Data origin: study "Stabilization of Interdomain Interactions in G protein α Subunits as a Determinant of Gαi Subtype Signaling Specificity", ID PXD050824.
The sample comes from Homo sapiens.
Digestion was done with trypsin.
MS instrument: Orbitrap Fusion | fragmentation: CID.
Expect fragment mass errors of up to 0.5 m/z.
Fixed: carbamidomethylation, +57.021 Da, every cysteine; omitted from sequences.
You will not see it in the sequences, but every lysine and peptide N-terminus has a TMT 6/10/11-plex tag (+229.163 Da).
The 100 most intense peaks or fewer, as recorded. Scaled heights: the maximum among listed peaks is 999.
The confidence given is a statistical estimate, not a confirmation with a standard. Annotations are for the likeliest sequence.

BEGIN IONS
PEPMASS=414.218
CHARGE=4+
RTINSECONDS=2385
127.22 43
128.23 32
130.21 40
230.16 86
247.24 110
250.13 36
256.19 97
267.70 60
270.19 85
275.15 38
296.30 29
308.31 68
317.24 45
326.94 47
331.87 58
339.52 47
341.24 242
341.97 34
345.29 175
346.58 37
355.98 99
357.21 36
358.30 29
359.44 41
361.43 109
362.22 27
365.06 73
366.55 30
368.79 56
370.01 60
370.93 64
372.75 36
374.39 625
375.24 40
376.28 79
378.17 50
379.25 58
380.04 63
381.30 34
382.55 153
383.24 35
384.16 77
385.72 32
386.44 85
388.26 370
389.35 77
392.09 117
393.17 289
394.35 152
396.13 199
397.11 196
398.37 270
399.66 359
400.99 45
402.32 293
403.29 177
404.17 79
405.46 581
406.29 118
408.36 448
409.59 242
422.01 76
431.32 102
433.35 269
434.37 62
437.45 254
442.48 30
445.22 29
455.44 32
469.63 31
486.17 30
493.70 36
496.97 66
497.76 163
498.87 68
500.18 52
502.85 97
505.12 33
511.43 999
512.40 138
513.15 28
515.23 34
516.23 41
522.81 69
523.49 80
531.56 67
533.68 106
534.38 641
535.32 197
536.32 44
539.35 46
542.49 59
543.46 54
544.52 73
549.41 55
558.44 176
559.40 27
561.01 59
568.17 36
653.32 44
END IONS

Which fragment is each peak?
y1 376.28 | y2 433.35 | y3 534.38 | y8 2+ 558.44 | y10 3+ 437.45 | b1 345.29 | b2 402.32 | b3 539.35 | b3 2+ 270.19 | a2 or b8 3+ 374.39 | b7 2+ or a3 511.43 | y2 isotope 434.37 | y3 isotope 535.32

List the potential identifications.
DGHACNHVTGK (confidence 99%)